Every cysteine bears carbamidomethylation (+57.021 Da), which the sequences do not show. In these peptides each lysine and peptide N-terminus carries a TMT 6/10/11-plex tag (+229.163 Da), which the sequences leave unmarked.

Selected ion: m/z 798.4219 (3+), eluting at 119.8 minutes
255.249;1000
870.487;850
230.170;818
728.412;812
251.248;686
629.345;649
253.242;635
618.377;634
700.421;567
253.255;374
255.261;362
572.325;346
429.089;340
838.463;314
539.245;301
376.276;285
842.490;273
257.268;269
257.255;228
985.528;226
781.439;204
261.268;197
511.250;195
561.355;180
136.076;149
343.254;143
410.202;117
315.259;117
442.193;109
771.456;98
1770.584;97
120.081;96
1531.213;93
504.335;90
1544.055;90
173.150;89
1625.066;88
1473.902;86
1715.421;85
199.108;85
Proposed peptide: IGGDGVAAPPTNEFGYGGQK
ID confidence: almost certain, 99%
Mods: only the fixed ones
Elemental formula: C101[13C]8H167N25[15N]2O33
Calculated mass: 2392.2429 Da
Precursor mass error: +0.4 ppm
Bonds covered: 12 of 19
Explained peaks: 120.081 is immonium F, 136.076 is immonium Y, 199.108 is internal PT, 230.170 is whole tag, 315.259 is a(1), 343.254 is b(1), 376.276 is y(1), 410.202 is internal PPTN, 442.193 is internal PTNE, 504.335 is y(2), 539.245 is internal PPTNE, 561.355 is y(3), 572.325 is b(4), 618.377 is y(4), 629.345 is b(5), 700.421 is a(6), 728.412 is b(6), 781.439 is y(5), 838.463 is y(6), 842.490 is a(8), 870.487 is b(8), 985.528 is y(7)

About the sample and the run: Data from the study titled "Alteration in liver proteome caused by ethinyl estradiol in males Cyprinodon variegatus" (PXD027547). The sample was obtained from Cyprinodon variegatus. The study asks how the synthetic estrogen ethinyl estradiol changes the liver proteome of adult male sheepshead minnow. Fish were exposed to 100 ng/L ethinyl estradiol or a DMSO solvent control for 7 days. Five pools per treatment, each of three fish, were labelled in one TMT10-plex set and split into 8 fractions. Digestion was done with trypsin. MS instrument: LTQ Orbitrap Elite.